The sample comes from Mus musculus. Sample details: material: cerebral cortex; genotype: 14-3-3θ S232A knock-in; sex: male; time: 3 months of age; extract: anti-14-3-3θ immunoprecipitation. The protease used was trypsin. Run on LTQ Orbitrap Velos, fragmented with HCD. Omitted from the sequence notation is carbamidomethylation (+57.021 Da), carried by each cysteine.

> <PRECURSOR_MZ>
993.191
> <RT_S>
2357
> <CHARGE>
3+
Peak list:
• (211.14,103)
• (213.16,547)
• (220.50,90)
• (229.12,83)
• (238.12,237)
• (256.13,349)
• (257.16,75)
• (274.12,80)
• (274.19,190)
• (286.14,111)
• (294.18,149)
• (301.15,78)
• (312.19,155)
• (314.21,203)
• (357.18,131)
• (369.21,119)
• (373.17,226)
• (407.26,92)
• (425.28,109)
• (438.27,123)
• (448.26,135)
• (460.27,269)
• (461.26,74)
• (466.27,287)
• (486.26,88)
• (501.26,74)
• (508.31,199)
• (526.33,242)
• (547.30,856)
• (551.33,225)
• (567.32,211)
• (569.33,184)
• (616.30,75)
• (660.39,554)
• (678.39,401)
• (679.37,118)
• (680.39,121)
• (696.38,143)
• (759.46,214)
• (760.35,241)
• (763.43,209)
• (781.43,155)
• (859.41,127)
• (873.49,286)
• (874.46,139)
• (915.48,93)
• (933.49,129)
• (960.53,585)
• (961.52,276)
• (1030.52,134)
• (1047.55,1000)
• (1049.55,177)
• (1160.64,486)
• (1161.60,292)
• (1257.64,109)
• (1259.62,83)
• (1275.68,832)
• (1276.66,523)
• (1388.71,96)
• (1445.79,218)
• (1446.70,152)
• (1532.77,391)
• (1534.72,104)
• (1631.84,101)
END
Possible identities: no peptide assigned
Neutral mass: 2976.551 Da